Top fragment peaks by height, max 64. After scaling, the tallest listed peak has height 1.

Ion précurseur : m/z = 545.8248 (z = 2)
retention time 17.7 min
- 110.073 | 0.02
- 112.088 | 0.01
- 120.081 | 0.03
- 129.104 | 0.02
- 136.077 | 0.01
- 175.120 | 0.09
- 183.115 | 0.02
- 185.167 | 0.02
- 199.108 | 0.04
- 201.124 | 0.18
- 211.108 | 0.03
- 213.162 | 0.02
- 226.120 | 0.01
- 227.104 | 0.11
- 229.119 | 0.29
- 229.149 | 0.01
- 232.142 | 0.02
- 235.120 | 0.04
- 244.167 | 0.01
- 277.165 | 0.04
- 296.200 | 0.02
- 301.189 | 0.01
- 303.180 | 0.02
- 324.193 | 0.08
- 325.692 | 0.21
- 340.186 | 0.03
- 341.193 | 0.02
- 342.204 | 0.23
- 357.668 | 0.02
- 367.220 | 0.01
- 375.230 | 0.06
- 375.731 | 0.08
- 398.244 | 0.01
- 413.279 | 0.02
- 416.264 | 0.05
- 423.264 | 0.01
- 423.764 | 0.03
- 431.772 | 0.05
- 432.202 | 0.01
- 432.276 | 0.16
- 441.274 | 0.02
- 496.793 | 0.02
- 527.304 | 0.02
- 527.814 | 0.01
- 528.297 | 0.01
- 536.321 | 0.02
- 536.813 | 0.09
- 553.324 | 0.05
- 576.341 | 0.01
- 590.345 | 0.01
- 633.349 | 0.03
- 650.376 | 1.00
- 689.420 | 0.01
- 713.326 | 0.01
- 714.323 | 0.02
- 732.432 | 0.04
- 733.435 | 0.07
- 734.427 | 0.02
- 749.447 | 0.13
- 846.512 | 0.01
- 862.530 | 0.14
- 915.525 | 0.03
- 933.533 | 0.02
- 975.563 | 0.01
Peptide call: EVLVPHLAGR
How sure: 0.99
Formula: C49H83N15O13
Error: +5.1 ppm
Backbone bonds with an ion: 8 of 9
Precursor neutral mass: 1089.635 Da
Order not shown by the fragments: E1-V2
Peak identities:
ion	m/z
immonium H	110.073
immonium R-NH3	112.088
y1	175.120
internal VL-CO	185.167
a2	201.124
b2-H2O	211.108
internal VL	213.162
b2	229.119
y2	232.142
internal PH	235.120
y5++	277.165
y3	303.180
b3-H2O	324.193
y6++	325.692
b3	342.204
y7++	375.230
a4	413.279
y4	416.264
b4-H2O	423.264
y8++	431.772
b4	441.274
p-H2O++	536.813
y5	553.324
y6-NH3	633.349
y6	650.376
y7	749.447
y8	862.530

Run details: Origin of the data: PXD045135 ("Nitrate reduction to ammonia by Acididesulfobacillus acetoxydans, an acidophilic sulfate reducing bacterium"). Origin (species): Acididesulfobacillus acetoxydans. Enzyme: trypsin. Acquisition details: instrument Orbitrap Exploris 480, fragmentation HCD.